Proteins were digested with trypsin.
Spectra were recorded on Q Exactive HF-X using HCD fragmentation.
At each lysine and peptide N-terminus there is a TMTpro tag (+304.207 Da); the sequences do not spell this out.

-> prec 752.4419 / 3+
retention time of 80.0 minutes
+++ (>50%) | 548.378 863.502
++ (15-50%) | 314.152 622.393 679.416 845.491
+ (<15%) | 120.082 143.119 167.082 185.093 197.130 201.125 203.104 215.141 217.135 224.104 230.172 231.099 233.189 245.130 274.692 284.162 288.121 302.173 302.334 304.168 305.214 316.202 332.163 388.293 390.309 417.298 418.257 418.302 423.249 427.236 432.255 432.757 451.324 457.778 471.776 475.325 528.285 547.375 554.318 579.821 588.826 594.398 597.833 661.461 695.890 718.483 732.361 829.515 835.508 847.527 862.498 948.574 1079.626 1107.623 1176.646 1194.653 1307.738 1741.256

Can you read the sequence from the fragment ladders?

The neutral mass calculated from the precursor m/z 752.4419 and charge 3+ is 2254.304 Da.

From a start of water plus a proton (19.018), the y ions read from the C-terminal end:
y1 451.324: +432.306 = K(+304.21)
y2 548.378: +97.054 = P
y3 661.461: +113.083 = L/I
y4 718.483: +57.022 = G
y5 847.527: +129.044 = E
y6 948.574: +101.047 = T
Final y -> MH+: 1306.74 = a stretch that the mass alone does not identify

b ions read from the N-terminal end; the starting point is a proton (1.007):
b1 418.302: +417.295 = L/I with the terminal +304.21
b2 475.325: +57.023 = G
b3 622.393: +147.068 = F
b4 679.416: +57.023 = G
b6 863.502: +184.086 = a gap consistent with P + S
b8 1107.623: +244.121 = a gap consistent with F + P, or L/I + M
b9 1194.653: +87.030 = S
b10 1307.738: +113.085 = L/I

From these steps alone: LGFG<184.086><244.121>SLTEGLPK. L stands for leucine or isoleucine, which have the same mass.

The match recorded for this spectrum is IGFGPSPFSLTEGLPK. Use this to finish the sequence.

Gap 184.086 -> PS (184.085)
Gap 244.121 -> PF (244.121)
The peptide's calculated mass is 2254.286 Da.

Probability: 0.99
Interpreted peaks: y1 = 451.324, y2 = 548.378, y2²⁺ = 274.692, y3 = 661.461, y4 = 718.483, y5 = 847.527, y6 = 948.574, b1 = 418.302, b2 = 475.325, b3 = 622.393, b4 = 679.416, b6 = 863.502, b8 = 1107.623, b9 = 1194.653, b10 = 1307.738, y5-H2O = 829.515, b6-H2O = 845.491, b9-H2O = 1176.646, a1 = 390.309, a3 = 594.398, a6 = 835.508, a8 = 1079.626, int. PS-H2O = 167.082, int. PS = 185.093, int. LT-H2O = 197.130, int. SL = 201.125, int. TE-CO = 203.104, int. LT = 215.141, int. PF-CO = 217.135, int. TE = 231.099, int. PF = 245.130, int. SLT-H2O = 284.162, int. TEG = 288.121, int. SLT = 302.173, int. SPF-H2O = 314.152, int. SPF = 332.163, Imm-F = 120.082, intact tag = 305.214